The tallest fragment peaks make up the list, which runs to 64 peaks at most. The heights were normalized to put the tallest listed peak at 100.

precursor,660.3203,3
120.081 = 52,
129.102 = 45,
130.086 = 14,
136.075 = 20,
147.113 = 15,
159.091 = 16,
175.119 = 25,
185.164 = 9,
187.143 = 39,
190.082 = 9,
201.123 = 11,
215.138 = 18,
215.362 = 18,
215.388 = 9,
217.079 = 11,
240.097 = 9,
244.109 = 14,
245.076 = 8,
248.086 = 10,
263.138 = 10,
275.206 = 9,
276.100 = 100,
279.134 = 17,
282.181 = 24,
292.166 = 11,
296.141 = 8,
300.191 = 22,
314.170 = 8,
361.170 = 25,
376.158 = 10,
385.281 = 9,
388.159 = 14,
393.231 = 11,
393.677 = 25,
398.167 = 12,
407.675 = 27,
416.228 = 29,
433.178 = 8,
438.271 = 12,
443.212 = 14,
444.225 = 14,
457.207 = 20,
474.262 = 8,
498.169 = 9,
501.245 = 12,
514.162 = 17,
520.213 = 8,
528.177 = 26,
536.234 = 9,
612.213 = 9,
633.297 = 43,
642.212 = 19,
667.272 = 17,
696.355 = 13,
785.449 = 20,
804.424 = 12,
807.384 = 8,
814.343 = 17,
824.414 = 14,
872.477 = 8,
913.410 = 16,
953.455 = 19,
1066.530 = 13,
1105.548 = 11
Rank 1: FNHHMFVLEQEEYKK
Conf.: 0.99
Mods: none
Calculated mass: 1977.9407 Da
Matched intensity: 35%
Measured neutral mass: 1977.939 Da
Specificity: one end was not made by the enzyme
Residues whose order the peaks leave open: F1-H4
Fragment matches: 120.08 imm F; 129.10 y1-H2O; 130.09 y1-NH3; 136.08 imm Y; 147.11 y1; 244.11 b2-H2O; 275.21 y2; 407.68 b6²⁺; 438.27 y3; 457.21 b7²⁺; 536.23 b4; 633.30 b10-H2O²⁺; 667.27 b5; 696.36 y5; 807.38 y6-NH3; 814.34 b6; 824.41 y6; 913.41 b7; 953.46 y7; 1066.53 y8

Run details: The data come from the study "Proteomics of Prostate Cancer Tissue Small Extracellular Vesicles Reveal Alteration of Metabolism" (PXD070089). Sample from Mus musculus. Sample details: material: prostate tissue small extracellular vesicles; extract: ultracentrifugation with iodixanol density cushion. Digestion: trypsin. Fragmentation was carried out by HCD, with Q Exactive HF as the instrument.